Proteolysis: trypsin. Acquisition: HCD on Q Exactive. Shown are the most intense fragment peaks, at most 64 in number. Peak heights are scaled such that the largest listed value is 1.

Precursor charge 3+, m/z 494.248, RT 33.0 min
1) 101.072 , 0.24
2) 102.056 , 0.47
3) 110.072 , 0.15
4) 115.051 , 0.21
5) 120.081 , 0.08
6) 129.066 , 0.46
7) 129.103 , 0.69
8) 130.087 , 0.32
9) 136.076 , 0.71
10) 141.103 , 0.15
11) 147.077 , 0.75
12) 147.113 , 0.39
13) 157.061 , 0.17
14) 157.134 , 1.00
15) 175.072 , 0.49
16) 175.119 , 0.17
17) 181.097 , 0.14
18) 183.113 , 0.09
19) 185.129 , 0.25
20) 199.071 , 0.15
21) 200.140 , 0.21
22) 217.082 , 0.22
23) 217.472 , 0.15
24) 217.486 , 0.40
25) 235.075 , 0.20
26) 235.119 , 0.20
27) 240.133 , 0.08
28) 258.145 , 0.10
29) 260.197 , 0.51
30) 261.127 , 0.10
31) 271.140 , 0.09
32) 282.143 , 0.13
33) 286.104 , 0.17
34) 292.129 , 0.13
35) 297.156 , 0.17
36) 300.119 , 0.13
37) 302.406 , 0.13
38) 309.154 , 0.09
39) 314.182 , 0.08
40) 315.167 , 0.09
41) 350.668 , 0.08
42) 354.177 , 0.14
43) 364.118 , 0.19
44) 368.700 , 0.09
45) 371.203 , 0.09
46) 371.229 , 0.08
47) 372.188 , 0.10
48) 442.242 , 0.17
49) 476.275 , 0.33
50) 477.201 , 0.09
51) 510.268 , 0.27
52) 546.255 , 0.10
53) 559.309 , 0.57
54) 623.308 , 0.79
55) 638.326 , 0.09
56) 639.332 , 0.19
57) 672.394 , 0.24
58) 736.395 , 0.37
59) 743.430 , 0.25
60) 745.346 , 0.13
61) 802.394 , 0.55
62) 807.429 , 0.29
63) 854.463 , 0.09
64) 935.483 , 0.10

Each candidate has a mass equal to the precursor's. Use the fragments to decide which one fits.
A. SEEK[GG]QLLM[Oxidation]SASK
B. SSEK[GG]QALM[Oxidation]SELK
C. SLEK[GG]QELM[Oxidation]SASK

SSEK[GG]QALM[Oxidation]SELK, labeled B. The matched b and y ions number 2 for A, 11 for B and 1 for C.

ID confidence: 99%
Peak labels:
- 101.07: imm(Q)
- 102.06: imm(E)
- 129.10: y1-18
- 130.09: y1-17
- 147.08: a2
- 147.11: y1
- 157.06: b2-18
- 175.07: b2
- 260.20: y2
- 286.10: b3-18
- 364.12: M[Oxidation]SE internal
- 368.70: y6^2
- 371.23: y3-18
- 442.24: K[GG]QA internal
- 476.28: y4
- 477.20: LM[Oxidation]SE internal
- 546.26: b4
- 559.31: y5-64
- 623.31: y5
- 672.39: y6-64
- 736.40: y6
- 743.43: y7-64
- 745.35: b6
- 807.43: y7
- 935.48: y8